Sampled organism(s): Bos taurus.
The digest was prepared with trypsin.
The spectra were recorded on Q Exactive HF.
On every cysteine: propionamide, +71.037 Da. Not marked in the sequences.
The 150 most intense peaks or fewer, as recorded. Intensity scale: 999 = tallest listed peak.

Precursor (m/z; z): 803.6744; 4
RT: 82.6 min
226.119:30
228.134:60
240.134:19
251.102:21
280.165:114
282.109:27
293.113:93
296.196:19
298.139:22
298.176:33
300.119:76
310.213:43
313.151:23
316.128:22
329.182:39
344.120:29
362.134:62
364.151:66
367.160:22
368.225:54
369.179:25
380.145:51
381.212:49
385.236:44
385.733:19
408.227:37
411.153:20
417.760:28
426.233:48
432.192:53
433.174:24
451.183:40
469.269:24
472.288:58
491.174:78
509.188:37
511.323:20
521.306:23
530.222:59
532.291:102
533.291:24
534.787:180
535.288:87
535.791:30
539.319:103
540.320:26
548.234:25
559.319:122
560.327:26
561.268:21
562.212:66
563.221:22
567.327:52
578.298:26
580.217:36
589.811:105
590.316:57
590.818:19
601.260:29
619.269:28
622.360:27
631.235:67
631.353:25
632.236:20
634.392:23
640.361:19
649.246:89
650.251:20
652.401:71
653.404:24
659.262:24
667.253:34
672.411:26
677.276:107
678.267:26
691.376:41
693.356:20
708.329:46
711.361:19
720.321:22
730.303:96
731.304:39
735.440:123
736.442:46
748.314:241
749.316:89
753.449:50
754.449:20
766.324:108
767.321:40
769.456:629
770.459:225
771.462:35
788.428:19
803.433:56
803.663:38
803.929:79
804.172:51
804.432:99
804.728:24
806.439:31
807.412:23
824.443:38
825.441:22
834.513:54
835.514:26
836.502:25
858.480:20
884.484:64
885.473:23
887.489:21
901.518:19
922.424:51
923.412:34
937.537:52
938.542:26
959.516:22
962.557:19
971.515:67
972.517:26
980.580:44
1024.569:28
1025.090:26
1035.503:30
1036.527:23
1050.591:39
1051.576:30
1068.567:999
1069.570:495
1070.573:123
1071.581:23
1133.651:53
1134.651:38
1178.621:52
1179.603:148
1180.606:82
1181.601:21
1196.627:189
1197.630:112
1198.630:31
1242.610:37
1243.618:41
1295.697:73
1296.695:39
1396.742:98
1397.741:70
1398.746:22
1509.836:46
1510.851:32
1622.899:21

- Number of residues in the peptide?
  31 residues in total.

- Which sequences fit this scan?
  ESYEASVPISTPAGSLLLTVQPSDPLSSPLR (0.99)

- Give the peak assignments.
  472.288	y4
559.319	y5
280.165	y5++
769.456	y7
884.484	y8
971.515	y9
1068.567	y10
534.787	y10++
1196.627	y11
1295.697	y12
1396.742	y13
1509.836	y14
1622.899	y15
1024.569	y20++
380.145	b3
509.188	b4
667.253	b6
766.324	b7
368.225	y3-NH3
228.134	y4-NH3++
1178.621	y11-H2O
1179.603	y11-NH3
589.811	y11-H2O++
362.134	b3-H2O
491.174	b4-H2O
562.212	b5-H2O
649.246	b6-H2O
748.314	b7-H2O
226.119	QP internal
251.102	SY internal
282.109	PSD-H2O internal
293.113	YE internal
298.176	PIS internal
300.119	PSD internal
310.213	VPI internal
313.151	QPS internal
329.182	TVQ internal
364.151	YEA internal
426.233	TVQP internal
451.183	SYEA internal
539.319	PAGSLL internal
535.288	y10++ isotope
535.791	y10++ 2nd isotope
540.320	PAGSLL internal isotope
560.327	y5 isotope
590.316	y11-H2O++ isotope
590.818	y11-H2O++ 2nd isotope
650.251	b6-H2O isotope
749.316	b7-H2O isotope
767.321	b7 isotope
770.459	y7 isotope
771.462	y7 2nd isotope
972.517	y9 isotope
1069.570	y10 isotope
1070.573	y10 2nd isotope
1071.581	y10 3rd isotope
1180.606	y11-NH3 isotope
1181.601	y11-NH3 2nd isotope
1197.630	y11 isotope
1198.630	y11 2nd isotope
1296.695	y12 isotope
1397.741	y13 isotope
1398.746	y13 2nd isotope
1510.851	y14 isotope

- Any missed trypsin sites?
  The peptide contains none.

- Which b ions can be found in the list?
  b3, b4, b6 and b7.